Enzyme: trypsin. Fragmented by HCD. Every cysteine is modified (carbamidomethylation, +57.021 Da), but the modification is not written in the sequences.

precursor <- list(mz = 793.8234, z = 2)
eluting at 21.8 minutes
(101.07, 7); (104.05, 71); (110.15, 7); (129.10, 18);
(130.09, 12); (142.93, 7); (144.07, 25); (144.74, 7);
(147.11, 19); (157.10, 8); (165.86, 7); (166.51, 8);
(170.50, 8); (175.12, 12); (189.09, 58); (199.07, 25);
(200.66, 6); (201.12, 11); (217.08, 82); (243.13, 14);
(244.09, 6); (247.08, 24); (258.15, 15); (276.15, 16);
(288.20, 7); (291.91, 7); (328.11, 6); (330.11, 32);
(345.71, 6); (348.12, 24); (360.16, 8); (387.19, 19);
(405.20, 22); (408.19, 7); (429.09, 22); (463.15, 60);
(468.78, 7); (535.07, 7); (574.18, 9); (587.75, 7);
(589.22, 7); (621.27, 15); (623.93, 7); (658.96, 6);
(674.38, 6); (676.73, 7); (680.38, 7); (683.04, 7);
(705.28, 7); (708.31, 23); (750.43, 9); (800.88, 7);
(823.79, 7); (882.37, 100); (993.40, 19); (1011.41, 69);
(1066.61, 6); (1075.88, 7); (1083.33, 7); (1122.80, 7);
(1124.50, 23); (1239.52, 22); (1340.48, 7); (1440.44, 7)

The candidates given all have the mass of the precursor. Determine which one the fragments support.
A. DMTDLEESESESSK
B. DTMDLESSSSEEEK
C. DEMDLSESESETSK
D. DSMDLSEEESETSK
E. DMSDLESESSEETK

Best fit: B
The number of matched b and y ions is 9 for A, 13 for B, 1 for C, 1 for D and 2 for E.

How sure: firm
Labelled peaks: imm M (104.05); y1-H2O (129.10); y1-NH3 (130.09); y1 (147.11); a2 (189.09); b2-H2O (199.07); b2 (217.08); int(LE) (243.13); int(MD) (247.08); y2-H2O (258.15); y2 (276.15); b3-H2O (330.11); b3 (348.12); int(MDL) (360.16); y3-H2O (387.19); y3 (405.20); b4 (463.15); y5 (621.27); b6 (705.28); y6 (708.31); y8 (882.37); y9-H2O (993.40); y9 (1011.41); y10 (1124.50); y11 (1239.52)